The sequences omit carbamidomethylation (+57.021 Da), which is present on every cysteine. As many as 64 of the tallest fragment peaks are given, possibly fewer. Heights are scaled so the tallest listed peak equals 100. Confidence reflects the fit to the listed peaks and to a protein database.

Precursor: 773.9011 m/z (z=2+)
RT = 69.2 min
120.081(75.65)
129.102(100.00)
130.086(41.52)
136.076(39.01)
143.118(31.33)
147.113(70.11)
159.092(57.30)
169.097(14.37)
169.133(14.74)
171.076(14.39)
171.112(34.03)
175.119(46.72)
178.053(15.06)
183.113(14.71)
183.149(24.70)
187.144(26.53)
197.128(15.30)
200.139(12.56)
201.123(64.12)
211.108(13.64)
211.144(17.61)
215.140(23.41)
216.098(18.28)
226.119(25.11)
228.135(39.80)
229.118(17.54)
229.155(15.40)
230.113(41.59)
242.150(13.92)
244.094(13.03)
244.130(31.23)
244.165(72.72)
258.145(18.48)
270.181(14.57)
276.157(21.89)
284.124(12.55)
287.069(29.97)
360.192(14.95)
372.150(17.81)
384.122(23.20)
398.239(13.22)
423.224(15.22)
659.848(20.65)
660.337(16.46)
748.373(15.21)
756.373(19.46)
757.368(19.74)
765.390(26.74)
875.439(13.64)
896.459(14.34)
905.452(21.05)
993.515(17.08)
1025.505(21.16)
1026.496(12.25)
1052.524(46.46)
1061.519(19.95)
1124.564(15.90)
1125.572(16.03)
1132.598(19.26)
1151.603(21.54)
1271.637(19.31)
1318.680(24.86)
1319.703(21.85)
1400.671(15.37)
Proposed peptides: {"EVWEVRPEVFEK": "fairly confident"}
Precursor error: +3.2 ppm | Explained intensity: 41% | Backbone bonds with an ion: 7 of 11 | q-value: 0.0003 | Precursor neutral mass: 1545.788 Da
What each peak is:
129.102 y1-18
120.081 Imm-F
147.113 y1
201.123 a2
159.092 Imm-W
130.086 y1-17
765.390 parent-17^2+
1318.680 y10
276.157 y2
1025.505 b8
659.848 y10^2+
1271.637 b10
1132.598 y9
258.145 y2-18
229.118 b2
1125.572 b9 isotope
1124.564 b9
1400.671 b11
423.224 y3
896.459 b7
211.108 b2-18

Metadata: Taxon: Sporothrix sp. Protein cleavage by trypsin. Tandem mass spectra were obtained on Orbitrap Exploris 480 by means of HCD fragmentation.